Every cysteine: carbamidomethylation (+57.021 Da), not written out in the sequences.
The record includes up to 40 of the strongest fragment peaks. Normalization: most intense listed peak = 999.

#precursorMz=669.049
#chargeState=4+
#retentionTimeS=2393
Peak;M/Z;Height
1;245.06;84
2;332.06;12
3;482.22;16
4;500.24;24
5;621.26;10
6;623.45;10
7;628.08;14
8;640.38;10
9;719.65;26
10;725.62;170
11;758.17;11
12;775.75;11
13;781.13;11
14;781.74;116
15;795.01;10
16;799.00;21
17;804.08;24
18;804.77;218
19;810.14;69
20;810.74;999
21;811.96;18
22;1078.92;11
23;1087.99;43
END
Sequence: NKSGASTNDEKKPAEGDEDAEPASPE, probability 0.60; alternatively other, probability 0.40
Peak annotations:
* 810.74 = b24^3
* 804.77 = b24-17^3 or b24-18^3
* 725.62 = b21^3
* 781.74 = b23^3
* 245.06 = y2
* 500.24 = y5
* 799.00 = b16-18^2

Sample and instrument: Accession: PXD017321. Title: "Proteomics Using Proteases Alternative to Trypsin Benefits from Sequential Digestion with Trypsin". The sample was taken from Schizosaccharomyces pombe OY26. Sample conditions: strain: oy26; material: whole cell lysate; extract: in-gel digest with GluC. The digest was prepared with Glu-C. The spectra come from LTQ Orbitrap Elite, and fragmentation was by CID. Expect fragment mass errors of up to 0.5 m/z.